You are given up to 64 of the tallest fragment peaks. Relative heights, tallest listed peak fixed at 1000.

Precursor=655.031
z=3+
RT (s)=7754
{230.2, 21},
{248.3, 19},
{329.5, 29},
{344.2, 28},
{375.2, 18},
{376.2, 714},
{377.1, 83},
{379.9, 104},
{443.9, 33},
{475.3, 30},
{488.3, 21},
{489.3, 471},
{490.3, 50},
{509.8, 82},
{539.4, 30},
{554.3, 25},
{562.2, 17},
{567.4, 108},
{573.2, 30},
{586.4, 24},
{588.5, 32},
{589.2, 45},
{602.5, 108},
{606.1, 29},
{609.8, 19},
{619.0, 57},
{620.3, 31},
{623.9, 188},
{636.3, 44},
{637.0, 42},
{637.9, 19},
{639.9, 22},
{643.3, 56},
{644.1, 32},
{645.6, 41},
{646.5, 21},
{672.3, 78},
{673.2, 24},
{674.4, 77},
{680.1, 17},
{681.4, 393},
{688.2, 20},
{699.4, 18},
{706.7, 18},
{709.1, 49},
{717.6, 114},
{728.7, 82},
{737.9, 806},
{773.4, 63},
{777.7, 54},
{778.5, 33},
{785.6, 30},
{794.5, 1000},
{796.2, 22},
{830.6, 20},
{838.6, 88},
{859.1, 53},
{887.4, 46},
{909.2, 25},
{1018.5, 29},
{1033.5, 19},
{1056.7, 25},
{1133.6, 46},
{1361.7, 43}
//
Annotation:
  376.2 y1+
  377.1 y1+ isotope
  489.3 b2+ or y2+
  509.8 b7++
  567.4 b8++
  602.5 y3+
  623.9 b9++
  645.6 y9++
  674.4 b4+
  681.4 b10++
  717.6 y4+
  728.7 b11-H2O++ or y11-H2O++
  737.9 y11++ or b11++
  773.4 b5+
  785.6 b12-H2O++
  794.5 b12++
  830.6 y5+
  887.4 b6+
  1018.5 b7+
  1133.6 b8+
  1361.7 b10+
Interpretation: (tmt)-VC(cam)GQVNMDLDLLK(tmt), 99%
PTMs: a TMT 6/10/11-plex tag on the N-terminus, carbamidomethylation on C2 and a TMT 6/10/11-plex tag on K13
Molecular formula: C79[13C]8H149N19[15N]2O25S2
Monoisotopic mass: 1962.0684 Da
Explained intensity: 76%
Cleavages seen: 8 of 12
Organism: Paratrimastix pyriformis
Residues the ladder does not order: V1-Q4

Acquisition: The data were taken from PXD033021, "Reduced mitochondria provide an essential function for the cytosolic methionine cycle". Derived from Paratrimastix pyriformis. Recorded for this sample: material: cells; tmt channels: differential centrifugation subcellular fractions (LOPIT). The digesting enzyme was trypsin. Which instrument and fragmentation? Orbitrap Fusion and CID. Low-resolution MS/MS; allow 0.5 m/z on fragment masses.